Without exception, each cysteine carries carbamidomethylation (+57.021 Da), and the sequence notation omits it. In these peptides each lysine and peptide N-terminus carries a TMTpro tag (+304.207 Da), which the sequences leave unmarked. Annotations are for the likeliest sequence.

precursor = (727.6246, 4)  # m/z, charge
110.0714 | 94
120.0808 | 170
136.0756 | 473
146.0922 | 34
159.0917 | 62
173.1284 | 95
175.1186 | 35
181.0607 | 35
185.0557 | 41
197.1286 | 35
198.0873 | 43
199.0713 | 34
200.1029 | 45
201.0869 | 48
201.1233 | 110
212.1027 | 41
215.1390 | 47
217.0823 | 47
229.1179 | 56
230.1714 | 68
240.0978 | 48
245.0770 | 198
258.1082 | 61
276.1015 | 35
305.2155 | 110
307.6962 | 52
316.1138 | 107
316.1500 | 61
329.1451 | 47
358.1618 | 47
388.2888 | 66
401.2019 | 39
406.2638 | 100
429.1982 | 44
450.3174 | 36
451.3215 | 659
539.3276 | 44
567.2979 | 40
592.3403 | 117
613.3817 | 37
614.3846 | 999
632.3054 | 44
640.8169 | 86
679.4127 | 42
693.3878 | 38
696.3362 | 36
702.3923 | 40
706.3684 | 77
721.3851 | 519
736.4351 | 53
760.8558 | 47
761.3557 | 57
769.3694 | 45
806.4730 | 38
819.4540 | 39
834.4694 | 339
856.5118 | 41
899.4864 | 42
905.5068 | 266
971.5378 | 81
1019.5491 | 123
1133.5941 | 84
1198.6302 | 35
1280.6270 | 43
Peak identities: 614.3846 is y(2); 451.3215 is y(1); 721.3851 is b(3); 136.0756 is immonium Y; 834.4694 is b(4); 905.5068 is b(5); 245.0770 is int DE; 1019.5491 is b(6); 592.3403 is b(2); 201.1233 is int SI; 305.2155 is whole tag; 406.2638 is b(1); 173.1284 is int SI-28; 1133.5941 is b(7); 971.5378 is y(5); 159.0917 is immonium W; 258.1082 is int QE; 316.1500 is int SID; 229.1179 is int ID; 307.6962 is y(2)^2; 240.0978 is int QE-18; 201.0869 is int EA; 329.1451 is int QEA; 358.1618 is int IDE; 217.0823 is int DE-28; 200.1029 is int AQ; 1280.6270 is b(8); 856.5118 is y(4); 693.3878 is a(3); 806.4730 is a(4); 276.1015 is int M[+15.9949]Q
Interpretation: TWELANNM[+15.9949]QEAQSIDEIYK (prob. 0.99)
Modifications: oxidation on M8
Chemical formula: C115[13C]14H201N27[15N]4O42S
Calculated mass: 2906.4617 Da
Precursor mass error: +2.6 ppm
Share of listed intensity explained: 74%
Protein: COP9 signalosome complex subunit 5 (COPS5, Q92905)
Species: Homo sapiens
Measured neutral mass: 2906.469 Da

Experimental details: The biological material was derived from Homo sapiens. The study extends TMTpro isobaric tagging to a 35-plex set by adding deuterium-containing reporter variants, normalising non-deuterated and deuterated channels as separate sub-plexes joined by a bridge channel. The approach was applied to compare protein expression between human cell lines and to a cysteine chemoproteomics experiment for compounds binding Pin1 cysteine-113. Conditions of this sample: material: cells. Digestion: trypsin. Fragmentation was done with HCD.